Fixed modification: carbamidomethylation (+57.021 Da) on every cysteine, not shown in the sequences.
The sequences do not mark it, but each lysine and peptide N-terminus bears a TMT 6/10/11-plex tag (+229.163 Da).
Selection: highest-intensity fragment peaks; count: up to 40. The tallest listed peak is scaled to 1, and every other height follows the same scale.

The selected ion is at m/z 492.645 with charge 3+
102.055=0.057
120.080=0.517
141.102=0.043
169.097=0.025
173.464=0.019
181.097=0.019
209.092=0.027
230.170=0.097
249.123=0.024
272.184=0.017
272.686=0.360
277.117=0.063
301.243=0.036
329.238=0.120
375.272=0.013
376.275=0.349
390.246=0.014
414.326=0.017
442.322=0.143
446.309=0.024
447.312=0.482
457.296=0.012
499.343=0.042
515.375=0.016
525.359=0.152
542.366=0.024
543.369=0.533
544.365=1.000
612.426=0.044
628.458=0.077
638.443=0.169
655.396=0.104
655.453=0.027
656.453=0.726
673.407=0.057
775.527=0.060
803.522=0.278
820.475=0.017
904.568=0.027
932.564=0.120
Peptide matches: {"VITLFEPAK": "99%"}
Modifications: only the fixed ones | Molecular formula: C65[13C]8H120N12[15N]2O17 | Calculated monoisotopic mass: 1474.9165 Da | Intensity explained: 95% | Cleavages seen: 8 of 8 | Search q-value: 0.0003 | Protein match: Amine oxidase (CTHT_0016800, G0S2D0) | Species: Chaetomium thermophilum | Precursor neutral mass: 1474.913 Da | Order not fixed by the main ion series: none
Peak identities:
m/z 376.275: y1
m/z 447.312: y2
m/z 544.365: y3
m/z 272.686: y3++
m/z 673.407: y4
m/z 820.475: y5
m/z 329.238: b1
m/z 442.322: b2
m/z 543.369: b3
m/z 656.453: b4
m/z 803.522: b5
m/z 932.564: b6
m/z 655.396: y4-H2O
m/z 525.359: b3-H2O
m/z 638.443: b4-H2O
m/z 301.243: a1
m/z 414.326: a2
m/z 515.375: a3
m/z 628.458: a4
m/z 775.527: a5
m/z 904.568: a6
m/z 141.102: internal-PA-CO
m/z 169.097: internal-PA
m/z 249.123: internal-FE-CO
m/z 277.117: internal-FE
m/z 102.055: immonium E
m/z 120.080: immonium F
m/z 230.170: whole tag

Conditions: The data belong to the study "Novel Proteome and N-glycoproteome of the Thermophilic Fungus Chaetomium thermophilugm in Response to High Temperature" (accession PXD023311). Sample source (organism): Thermochaetoides thermophila. Recorded for this sample: strain: CGMCC 3.17990; material: mycelium; medium: CCM medium; time: 3 days growth; temperature: 30, 50 and 55 °C mixed in one TMT set; fraction: 1. Proteolysis was carried out with trypsin. Instrument and fragmentation method: Q Exactive Plus, HCD.